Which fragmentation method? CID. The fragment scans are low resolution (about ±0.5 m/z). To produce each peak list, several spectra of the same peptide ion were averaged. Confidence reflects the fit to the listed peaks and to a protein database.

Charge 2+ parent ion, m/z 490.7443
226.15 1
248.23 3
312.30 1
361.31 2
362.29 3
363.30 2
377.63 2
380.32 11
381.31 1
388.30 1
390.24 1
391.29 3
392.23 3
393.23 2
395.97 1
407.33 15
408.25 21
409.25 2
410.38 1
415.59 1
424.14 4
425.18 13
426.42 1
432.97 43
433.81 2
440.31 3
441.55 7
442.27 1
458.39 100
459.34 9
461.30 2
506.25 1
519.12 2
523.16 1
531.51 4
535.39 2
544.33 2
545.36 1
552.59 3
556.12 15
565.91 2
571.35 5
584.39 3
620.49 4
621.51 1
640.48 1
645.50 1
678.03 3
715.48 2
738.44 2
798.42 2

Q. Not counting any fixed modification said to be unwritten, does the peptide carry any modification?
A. Yes. Mods: phosphorylation on S3.

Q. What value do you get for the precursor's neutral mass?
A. Evaluating 2 × (m/z − 1.00728) gives 979.474 Da.

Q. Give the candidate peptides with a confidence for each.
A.
* QNS[+79.9663]IPLTK (near certain)

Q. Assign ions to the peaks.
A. y2 248.23; b3-H3PO4 312.30; b3-H2O 392.23; b4-H3PO4 425.18; y4-H2O 440.31; y4 458.39; y4 isotope 459.34; y5 571.35; b5 620.49; b5 isotope 621.51; y6-H3PO4 640.48; y6 738.44